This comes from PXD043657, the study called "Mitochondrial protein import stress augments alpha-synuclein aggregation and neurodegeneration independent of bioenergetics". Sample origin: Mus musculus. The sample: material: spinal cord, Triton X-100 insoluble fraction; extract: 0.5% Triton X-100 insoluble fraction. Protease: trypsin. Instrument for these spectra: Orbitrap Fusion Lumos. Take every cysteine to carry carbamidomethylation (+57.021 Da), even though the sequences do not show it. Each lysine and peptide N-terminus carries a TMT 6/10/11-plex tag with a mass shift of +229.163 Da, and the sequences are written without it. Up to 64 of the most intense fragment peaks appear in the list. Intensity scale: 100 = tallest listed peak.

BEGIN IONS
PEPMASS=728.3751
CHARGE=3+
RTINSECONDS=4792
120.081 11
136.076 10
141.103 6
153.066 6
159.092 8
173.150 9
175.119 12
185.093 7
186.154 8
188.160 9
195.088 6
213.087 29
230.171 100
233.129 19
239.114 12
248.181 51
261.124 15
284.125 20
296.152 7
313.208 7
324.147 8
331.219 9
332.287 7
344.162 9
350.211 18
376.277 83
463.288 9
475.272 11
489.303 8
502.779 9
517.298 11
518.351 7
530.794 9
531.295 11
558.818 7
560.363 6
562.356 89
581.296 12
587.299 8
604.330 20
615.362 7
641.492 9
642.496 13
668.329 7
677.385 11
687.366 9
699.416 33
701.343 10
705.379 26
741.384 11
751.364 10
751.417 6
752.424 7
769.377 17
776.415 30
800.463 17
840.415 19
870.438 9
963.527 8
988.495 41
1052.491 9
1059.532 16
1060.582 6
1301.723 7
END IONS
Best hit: M[+15.9949]GFSTAPDAPYTHWK
Conf.: very high, 99%
Mass error: +5.1 ppm
Backbone bonds with an ion: 11 of 14
Order taken from the database: M1-F3, P7-D8
Ion assignments: y1 +K at 376.277; y2 +W at 562.356; y3 +H at 699.416; y3²⁺ at 350.211; y4 +T at 800.463; y5 +Y at 963.527; y6 +P at 1060.582; y6²⁺ at 530.794; b3 +M[+15.9949]GF at 581.296; b4 +S at 668.329; b5 +T at 769.377; b6 +A at 840.415; b8 +PD at 1052.491; b3-CH4SO at 517.298; b4-CH4SO at 604.330; b5-CH4SO at 705.379; b5-H2O at 751.364; b6-CH4SO at 776.415; b8-CH4SO at 988.495; b9-CH4SO at 1059.532; a5 at 741.384; internal APD at 284.125; imm(F) at 120.081; imm(Y) at 136.076; imm(W) at 159.092; cleaved tag at 230.171; y6²⁺ iso1 at 531.295